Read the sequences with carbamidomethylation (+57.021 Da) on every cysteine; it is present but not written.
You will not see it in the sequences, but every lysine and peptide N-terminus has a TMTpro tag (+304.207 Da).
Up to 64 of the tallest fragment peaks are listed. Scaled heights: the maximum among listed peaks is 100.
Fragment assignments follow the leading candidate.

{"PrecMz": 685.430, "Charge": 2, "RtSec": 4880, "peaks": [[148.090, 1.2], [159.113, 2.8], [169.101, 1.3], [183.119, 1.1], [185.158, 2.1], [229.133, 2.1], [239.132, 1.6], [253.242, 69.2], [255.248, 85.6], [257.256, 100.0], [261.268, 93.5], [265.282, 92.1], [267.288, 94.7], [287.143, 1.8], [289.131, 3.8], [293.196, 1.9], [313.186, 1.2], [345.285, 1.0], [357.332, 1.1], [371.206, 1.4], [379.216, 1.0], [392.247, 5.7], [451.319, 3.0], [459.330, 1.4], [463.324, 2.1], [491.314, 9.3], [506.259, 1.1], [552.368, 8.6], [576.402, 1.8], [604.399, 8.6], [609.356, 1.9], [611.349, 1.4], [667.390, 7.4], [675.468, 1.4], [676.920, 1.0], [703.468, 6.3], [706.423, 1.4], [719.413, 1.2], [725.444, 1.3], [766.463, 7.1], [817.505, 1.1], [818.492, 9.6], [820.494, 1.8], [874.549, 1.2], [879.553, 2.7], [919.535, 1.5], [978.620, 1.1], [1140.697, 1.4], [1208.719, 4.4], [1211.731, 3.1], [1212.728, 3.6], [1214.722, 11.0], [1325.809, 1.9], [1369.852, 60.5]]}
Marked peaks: b1 (392.25), y1 (451.32), a2 (463.32), b2 (491.31), y2 (552.37), a3 (576.40), b3 (604.40), y3 (667.39), a4 (675.47), precursor-NH3^2 (676.92), b4 (703.47), y4 (766.46), b5 (818.49), y5 (879.55), b6 (919.54), y6 (978.62), precursor (1369.85)
Assignment: SVIVDTK [90%]
Modifications: only the fixed ones
Molecular formula: C49[13C]14H110N10[15N]4O18
Intensity explained: 19%
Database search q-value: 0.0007
Neutral mass: 1368.845 Da
Order not shown by the fragments: none

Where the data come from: Organism of origin: Cricetulus griseus. Recorded for this sample: run type: fraction series; strain: CHO-K1 GS; material: cells; extract: tryptic peptides, high pH reversed-phase fraction; fraction: fraction 3. The digest was prepared with trypsin. Spectra from timsTOF Pro.